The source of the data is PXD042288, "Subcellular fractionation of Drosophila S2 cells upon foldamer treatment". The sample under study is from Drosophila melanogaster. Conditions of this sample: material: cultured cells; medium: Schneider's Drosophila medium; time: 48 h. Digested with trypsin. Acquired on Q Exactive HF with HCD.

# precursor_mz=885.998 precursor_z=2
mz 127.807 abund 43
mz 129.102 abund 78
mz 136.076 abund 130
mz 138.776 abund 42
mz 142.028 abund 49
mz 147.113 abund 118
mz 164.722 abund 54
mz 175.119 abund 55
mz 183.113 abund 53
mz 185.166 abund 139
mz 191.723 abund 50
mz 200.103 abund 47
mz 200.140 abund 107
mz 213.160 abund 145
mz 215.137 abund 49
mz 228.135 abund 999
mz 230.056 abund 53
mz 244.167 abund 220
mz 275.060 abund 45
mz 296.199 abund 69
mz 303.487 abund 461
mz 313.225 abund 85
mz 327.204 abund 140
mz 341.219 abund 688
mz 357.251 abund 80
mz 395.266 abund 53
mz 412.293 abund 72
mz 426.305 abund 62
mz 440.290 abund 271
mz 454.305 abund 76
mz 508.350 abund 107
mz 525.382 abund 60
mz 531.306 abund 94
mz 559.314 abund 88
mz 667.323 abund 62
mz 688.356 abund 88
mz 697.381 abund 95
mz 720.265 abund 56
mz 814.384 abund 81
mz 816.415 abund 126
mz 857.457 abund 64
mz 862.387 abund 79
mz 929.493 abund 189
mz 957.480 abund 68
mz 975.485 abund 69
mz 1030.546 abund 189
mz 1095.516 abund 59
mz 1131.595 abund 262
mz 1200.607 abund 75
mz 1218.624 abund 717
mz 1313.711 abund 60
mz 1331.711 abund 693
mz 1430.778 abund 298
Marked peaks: 147.113 y1; 244.167 y2; 357.251 y3; 559.314 y5; 688.356 y6; 816.415 y7; 929.493 y8; 1030.546 y9; 1131.595 y10; 1218.624 y11; 1331.711 y12; 1430.778 y13; 228.135 b2; 341.219 b3; 440.290 b4; 129.102 y1-H2O; 1200.607 y11-H2O; 1313.711 y12-H2O; 200.140 a2; 313.225 a3; 412.293 a4; 185.166 int. IV-CO; 213.160 int. IV; 327.204 int. NIV
Proposed sequence: LNIVLSTTLQESDLPK
Chance of being right: 99%
Intensity explained: 72%; Cleavages seen: 13 of 15; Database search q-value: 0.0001; Protein match: Dihydrofolate reductase (Dhfr, P17719); Organism: Drosophila melanogaster